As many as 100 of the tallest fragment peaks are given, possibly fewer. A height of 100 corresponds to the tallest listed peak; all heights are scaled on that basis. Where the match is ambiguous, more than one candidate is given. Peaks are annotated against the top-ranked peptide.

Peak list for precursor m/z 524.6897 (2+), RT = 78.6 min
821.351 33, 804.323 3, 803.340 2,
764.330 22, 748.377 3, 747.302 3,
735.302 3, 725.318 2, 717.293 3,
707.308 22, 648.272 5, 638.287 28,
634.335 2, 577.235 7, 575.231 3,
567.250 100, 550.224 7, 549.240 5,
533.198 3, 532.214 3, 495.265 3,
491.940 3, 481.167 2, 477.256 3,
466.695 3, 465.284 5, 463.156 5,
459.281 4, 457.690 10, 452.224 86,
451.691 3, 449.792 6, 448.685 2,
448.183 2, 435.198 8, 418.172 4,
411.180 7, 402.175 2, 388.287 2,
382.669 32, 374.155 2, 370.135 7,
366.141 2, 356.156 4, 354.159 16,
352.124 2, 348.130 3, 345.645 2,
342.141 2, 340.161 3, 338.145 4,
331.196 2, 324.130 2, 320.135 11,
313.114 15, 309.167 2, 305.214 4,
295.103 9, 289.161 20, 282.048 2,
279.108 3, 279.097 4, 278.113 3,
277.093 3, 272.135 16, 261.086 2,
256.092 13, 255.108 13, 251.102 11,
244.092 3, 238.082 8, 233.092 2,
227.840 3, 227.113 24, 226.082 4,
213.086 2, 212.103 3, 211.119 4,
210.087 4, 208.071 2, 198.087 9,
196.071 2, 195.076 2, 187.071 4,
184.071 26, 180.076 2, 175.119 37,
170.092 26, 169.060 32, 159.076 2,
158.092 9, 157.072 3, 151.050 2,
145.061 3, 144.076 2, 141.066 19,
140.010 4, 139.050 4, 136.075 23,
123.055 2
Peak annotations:
* 175.119 = y1 +R
* 289.161 = y2 +N
* 452.224 = y3 +Y
* 567.250 = y4 +D
* 638.287 = y5 +A
* 187.071 = b2 +[Acetyl]-SG
* 244.092 = b3 +G
* 158.092 = y1-17
* 272.135 = y2-17
* 435.198 = y3-17
* 549.240 = y4-18
* 550.224 = y4-17
* 707.308 = y6-98
* 354.159 = y6-98(2+)
* 764.330 = y7-98
* 382.669 = y7-98(2+)
* 821.351 = y8-98
* 411.180 = y8-98(2+)
* 169.060 = b2-18
* 226.082 = b3-18
* 313.114 = b4-98
* 159.076 = a2
* 251.102 = internal DY-28
* 278.113 = internal YN
* 279.097 = internal DY
* 282.048 = internal GGS[Phospho]
* 136.075 = Imm-Y
Top hit: [Acetyl]-SGGS[Phospho]ADYNR
Match probability: 0.99
Next best: none
Modifications: acetylation on the N-terminus and phosphorylation on S4
Formula: C38H58N13O20P
Mass error: -1.0 ppm
Share of listed intensity explained: 61%
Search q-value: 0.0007
Protein: Eukaryotic initiation factor 4A-II (EIF4A2, Q14240)
Residues: 2-10
Protein's organism: Homo sapiens
Measured neutral mass: 1047.365 Da
Stretches of unproven order: S1-G2

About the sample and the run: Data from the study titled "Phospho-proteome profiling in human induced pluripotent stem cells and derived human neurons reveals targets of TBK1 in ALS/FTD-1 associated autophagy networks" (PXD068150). Species sampled: Homo sapiens. Conditions of this sample: method: TMTpro 18-plex, Orbitrap HCD MS2. Protein cleavage by trypsin. Fragmented using HCD.